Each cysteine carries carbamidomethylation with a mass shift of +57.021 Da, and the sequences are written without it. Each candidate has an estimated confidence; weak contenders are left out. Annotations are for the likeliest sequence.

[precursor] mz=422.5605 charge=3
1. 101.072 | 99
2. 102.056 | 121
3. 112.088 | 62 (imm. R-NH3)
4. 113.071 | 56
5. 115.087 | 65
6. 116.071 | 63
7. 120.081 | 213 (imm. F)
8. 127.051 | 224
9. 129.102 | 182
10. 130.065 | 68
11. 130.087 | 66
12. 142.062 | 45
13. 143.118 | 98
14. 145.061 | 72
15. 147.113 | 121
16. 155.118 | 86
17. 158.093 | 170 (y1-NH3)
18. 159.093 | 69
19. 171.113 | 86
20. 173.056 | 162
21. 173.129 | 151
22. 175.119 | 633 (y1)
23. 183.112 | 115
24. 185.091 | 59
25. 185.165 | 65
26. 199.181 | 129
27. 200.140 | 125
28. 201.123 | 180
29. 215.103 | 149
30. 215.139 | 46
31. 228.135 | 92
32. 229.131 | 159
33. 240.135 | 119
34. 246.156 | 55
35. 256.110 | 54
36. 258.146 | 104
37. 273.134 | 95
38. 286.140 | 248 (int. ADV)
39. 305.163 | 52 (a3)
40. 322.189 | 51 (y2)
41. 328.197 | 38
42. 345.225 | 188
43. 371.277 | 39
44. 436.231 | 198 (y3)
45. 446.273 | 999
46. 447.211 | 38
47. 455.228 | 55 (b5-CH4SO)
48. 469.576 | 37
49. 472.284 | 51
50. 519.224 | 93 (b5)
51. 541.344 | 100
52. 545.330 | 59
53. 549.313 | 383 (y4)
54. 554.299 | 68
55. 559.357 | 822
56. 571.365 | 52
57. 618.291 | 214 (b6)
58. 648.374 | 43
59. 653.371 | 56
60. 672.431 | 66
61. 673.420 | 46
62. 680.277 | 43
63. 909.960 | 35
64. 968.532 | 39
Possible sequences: {"KM[Oxidation]GADVVLNFR": "almost certain"}
Mods: oxidation on M2; Molecular formula: C55H92N16O16S; Calculated mass: 1264.6598 Da; Error: -0.1 ppm; Matched intensity: 28%; Bonds covered: 6 of 10; Organism: Cupriavidus necator

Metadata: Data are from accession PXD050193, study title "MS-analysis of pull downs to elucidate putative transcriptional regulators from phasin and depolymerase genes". The analysed material came from Cupriavidus necator H16. The sample: strain: Re2058/pCB113 (derived from H16); material: promoter pull-down eluate from crude protein extract; medium: mineral salts medium with canola oil and urea; treatment: promoter DNA pull-down. The peptides come from proteins digested with trypsin. The instrument was Q Exactive HF. These are deconvoluted peaks, so an ion of higher charge, the precursor included, can appear at its 1+ m/z.